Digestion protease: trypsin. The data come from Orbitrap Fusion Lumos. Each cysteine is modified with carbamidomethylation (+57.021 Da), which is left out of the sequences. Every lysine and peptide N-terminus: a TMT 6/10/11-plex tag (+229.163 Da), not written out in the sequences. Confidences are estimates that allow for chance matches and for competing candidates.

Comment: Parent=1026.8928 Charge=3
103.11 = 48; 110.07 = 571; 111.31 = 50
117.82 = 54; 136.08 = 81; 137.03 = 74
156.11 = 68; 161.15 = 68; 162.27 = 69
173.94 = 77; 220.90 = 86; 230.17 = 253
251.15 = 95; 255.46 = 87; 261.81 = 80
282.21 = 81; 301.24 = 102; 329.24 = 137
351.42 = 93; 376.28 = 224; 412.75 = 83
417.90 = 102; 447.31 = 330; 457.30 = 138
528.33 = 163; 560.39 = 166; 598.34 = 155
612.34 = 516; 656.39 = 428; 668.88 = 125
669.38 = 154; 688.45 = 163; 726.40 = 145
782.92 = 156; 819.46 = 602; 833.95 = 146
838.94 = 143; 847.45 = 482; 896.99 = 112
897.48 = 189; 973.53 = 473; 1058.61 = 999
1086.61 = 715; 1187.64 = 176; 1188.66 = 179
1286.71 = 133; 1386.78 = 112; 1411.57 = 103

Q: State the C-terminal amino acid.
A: Lysine [K].

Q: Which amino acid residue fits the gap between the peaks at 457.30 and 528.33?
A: It works out to 71.03, which fits alanine (A) (residue mass 71.04).

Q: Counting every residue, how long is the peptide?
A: 24 residues long.

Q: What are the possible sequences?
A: VQAQYPGIHINNEVVEPSGEQIAK (99%)

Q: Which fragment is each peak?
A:
110.07	immonium H
136.08	immonium Y
230.17	cleaved tag
251.15	int. IH
301.24	a1
329.24	b1
376.28	y1
447.31	y2
457.30	b2
528.33	b3
560.39	y3
612.34	b9++
656.39	b4
668.88	b10++
669.38	b10++ isotope
688.45	y4
782.92	b12++
819.46	b5
838.94	b13-NH3++
847.45	b13++
896.99	b14++
973.53	b7
1058.61	y8
1086.61	b8
1187.64	y9
1286.71	y10

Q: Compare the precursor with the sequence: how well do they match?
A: Since the calculated m/z is 1026.8923, the error works out to +0.5 ppm.

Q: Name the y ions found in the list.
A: y1, y2, y3, y4, y8, y9 and y10.

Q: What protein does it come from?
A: Histamine N-methyltransferase (HNMT, A0ABI7YUR2), residues 74 to 97.